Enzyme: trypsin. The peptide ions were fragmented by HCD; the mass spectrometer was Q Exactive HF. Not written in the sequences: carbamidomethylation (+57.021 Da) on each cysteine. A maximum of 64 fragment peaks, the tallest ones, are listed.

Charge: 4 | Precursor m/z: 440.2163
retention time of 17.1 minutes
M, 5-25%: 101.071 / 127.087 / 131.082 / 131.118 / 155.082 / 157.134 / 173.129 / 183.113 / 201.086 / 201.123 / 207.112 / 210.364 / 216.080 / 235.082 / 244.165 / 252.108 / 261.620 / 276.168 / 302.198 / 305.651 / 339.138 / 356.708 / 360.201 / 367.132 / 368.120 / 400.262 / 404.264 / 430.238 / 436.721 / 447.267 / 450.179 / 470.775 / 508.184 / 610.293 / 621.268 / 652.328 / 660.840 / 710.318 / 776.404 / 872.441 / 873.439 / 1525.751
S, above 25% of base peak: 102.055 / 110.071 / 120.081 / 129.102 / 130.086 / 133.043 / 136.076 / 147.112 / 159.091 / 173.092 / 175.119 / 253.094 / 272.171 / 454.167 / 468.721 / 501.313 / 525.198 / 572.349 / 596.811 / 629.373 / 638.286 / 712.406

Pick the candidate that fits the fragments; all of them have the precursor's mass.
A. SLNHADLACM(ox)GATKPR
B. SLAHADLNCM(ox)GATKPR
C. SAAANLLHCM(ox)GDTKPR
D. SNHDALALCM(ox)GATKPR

SNHDALALCM(ox)GATKPR, choice D.

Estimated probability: 99%
Peak assignments:
mz,ion
629.373,y6
110.071,imm H
175.119,y1
525.198,b5
272.171,y2
712.406,y7-CH4SO
572.349,y5
454.167,b4
468.721,y8++
501.313,y4
638.286,b6
133.043,imm C(cam)
436.721,y8-CH4SO++
400.262,y3
776.404,y7
873.439,y8-CH4SO 13C
872.441,y8-CH4SO
508.184,b5-NH3
610.293,a6
621.268,b6-NH3
339.138,b3
367.132,internal NHD